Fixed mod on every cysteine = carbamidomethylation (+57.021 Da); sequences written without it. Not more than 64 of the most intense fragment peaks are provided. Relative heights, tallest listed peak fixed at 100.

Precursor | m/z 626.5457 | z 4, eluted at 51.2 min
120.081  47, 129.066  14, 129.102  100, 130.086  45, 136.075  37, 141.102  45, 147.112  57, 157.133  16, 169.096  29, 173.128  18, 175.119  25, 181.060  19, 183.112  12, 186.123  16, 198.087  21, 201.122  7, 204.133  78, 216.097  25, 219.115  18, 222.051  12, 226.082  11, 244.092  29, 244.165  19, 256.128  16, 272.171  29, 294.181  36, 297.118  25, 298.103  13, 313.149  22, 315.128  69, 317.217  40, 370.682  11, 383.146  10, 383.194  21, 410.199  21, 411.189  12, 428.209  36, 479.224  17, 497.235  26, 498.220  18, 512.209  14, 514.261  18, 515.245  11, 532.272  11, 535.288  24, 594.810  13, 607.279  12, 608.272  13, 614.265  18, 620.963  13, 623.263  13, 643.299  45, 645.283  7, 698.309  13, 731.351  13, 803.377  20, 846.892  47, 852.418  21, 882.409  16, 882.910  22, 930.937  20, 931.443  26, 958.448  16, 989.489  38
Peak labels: imm. F 120.081; y1-H2O 129.102; y1-NH3 130.086; internal PA-CO 141.102; y1 147.112; internal PA 169.096; internal IS-CO 173.128; internal IS-H2O 183.112; y2-H2O 186.123; internal IS 201.122; y2 204.133; a2 216.097; b2-H2O 226.082; b2 244.092; internal PAS 256.128; b3-H2O 297.118; b3-NH3 298.103; internal SQP 313.149; b3 315.128; y3 317.217; b4-H2O 410.199; b4-NH3 411.189; b4 428.209; b5-H2O 497.235; b5-NH3 498.220; b5 515.245; y5 535.288; y18³⁺ 620.963; b6 643.299; y13²⁺ 731.351; y15²⁺ 803.377; y16²⁺ 846.892; y17²⁺ 882.409; y17²⁺+i 882.910; y18²⁺ 930.937; y18²⁺+i 931.443; y9 989.489
Call: QN(+0.98)AISQPASGSTFSHHSMVSMLGK
Match probability: 0.98
Chemical formula: C105H167N31O36S2
Theoretical neutral mass: 2502.1631 Da
Precursor error: -3.8 ppm
Intensity explained: 70%
Bond coverage: 14 of 23
Neutral mass: 2502.154 Da
Order not shown by the fragments: Q1-N2, G10-S11, T12-H15, H16-V19, S20-M21

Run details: Sample species: Mus musculus. Experimental condition: material: male germ cells; fraction: fraction 4. Digestion of the proteins employed trypsin. The mass spectrometer used was Q Exactive HF, with HCD as the fragmentation method.